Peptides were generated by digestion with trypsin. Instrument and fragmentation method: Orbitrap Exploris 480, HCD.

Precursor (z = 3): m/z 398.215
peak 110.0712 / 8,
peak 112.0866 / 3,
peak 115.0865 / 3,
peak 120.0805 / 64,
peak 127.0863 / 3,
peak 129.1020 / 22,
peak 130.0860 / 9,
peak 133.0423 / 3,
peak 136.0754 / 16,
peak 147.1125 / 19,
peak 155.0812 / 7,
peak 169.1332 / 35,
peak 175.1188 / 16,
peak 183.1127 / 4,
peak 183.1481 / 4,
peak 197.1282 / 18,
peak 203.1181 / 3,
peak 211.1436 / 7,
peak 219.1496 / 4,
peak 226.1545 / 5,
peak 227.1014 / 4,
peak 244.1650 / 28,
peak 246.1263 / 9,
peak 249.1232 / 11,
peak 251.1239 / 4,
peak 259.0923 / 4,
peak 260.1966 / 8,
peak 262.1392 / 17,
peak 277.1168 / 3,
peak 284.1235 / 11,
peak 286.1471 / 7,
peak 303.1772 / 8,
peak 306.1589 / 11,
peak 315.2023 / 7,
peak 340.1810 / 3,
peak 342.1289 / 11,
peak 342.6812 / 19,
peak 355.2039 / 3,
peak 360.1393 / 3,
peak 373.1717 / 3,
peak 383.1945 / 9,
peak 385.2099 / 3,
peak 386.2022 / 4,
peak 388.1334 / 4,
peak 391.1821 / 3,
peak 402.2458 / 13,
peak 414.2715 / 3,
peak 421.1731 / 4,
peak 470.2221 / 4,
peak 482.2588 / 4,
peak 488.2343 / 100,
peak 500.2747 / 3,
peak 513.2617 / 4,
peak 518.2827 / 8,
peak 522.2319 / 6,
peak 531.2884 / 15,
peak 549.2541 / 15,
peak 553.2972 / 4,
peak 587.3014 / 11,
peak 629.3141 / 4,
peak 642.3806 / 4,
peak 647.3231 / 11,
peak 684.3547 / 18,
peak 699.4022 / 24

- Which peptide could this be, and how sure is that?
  {"KQEYLEVQR": 0.99}

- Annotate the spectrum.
  112.0866 (imm(R-NH3)), 120.0805 (b2-H2O^2), 136.0754 (imm(Y)), 175.1188 (y1), 286.1471 (y2-NH3), 303.1772 (y2), 386.2022 (b3), 402.2458 (y3), 421.1731 (int(QEY)), 531.2884 (y4)